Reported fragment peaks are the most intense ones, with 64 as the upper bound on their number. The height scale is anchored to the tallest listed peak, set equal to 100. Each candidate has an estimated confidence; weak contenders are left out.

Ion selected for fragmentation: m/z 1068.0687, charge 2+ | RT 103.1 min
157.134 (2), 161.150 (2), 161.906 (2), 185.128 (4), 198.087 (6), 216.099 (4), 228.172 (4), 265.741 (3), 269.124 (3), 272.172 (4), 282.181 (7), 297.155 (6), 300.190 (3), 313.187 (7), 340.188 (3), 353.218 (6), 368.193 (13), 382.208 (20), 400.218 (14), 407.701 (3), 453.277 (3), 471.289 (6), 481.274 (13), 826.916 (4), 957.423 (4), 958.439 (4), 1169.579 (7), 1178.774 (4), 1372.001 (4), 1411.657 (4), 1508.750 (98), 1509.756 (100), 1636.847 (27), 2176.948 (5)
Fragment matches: y2 +PR (272.172); y8 (957.423); y10 +IV (1169.579); y13 +PEI (1508.750); y14 +K (1636.847); b2 +IA (185.128); b3 +Q (313.187); b4 +S (400.218); b4-H2O (382.208); b5-H2O (481.274); a2 (157.134); internal QS-H2O (198.087); internal QS (216.099); internal VK (228.172); internal PEI (340.188); y13 isotope (1509.756)
Call: IAQSVKPEIIVC(cam)GFSAYPR, probability 90%
Mods: carbamidomethylation on C12 | Chemical formula: C97H155N25O27S | Theoretical neutral mass: 2134.1245 Da | Intensity explained: 79% | Backbone bonds with an ion: 8 of 18 | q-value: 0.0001 | Protein: Serine hydroxymethyltransferase (glyA, P56089) | Position in protein: 158-176 | Protein's organism: Helicobacter pylori | Order taken from the database: I1-A2, P7-I9, I10-V11, C12-Y17, P18-R19

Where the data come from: Sample conditions: organism: Helicobacter pylori. Digest: trypsin.